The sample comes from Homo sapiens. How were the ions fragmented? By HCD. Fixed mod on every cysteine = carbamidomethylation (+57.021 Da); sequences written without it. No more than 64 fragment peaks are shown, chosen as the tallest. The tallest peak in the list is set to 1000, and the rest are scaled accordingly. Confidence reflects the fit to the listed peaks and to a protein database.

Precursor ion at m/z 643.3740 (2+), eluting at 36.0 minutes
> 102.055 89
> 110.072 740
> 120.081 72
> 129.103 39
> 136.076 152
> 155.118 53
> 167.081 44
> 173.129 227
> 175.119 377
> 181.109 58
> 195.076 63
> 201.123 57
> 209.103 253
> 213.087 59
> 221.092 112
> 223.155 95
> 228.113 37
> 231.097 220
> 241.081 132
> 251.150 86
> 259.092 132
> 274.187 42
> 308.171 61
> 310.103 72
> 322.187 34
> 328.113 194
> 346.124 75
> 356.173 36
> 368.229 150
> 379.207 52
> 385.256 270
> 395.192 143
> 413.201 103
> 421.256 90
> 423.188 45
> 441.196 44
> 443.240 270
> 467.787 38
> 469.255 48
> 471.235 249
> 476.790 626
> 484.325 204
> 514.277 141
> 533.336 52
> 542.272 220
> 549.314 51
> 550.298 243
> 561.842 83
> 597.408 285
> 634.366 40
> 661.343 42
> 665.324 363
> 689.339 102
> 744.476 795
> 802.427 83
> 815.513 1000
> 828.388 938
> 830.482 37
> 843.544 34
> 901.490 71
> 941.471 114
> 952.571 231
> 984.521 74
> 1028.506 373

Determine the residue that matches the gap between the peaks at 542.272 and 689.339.
The distance between the peaks is 147.067, which fits the residue mass of phenylalanine (F), 147.068.

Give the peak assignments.
110.07  imm H
120.08  imm F
136.08  imm Y
175.12  y(1)
181.11  internal HA-CO
209.10  internal HA
221.09  b(2)
223.16  internal LH-CO
251.15  internal LH
308.17  internal GLH
322.19  internal LHA
356.17  internal HAF
368.23  y(3)-NH3
379.21  internal GLHA
385.26  y(3)
443.24  a(4)
469.26  internal LHAF
471.24  b(4)
476.79  y(8)++
484.33  y(4)
514.28  a(5)
533.34  y(9)++
542.27  b(5)
561.84  y(10)++
597.41  y(5)
634.37  precursor-H2O++
661.34  a(6)
689.34  b(6)
744.48  y(6)
802.43  b(7)
815.51  y(7)
901.49  b(8)
952.57  y(8)

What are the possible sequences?
* YGLHAFIVPIR	firm, 99%
Looks chimeric with: EESIYDEFVR/2 at m/z 643.80, with b(2) 259.09, y(2) 274.19, b(3) 346.12, y(3) 421.26, y(4) 550.30, y(5) 665.32, y(6) 828.39, y(7) 941.47, y(8) 1028.51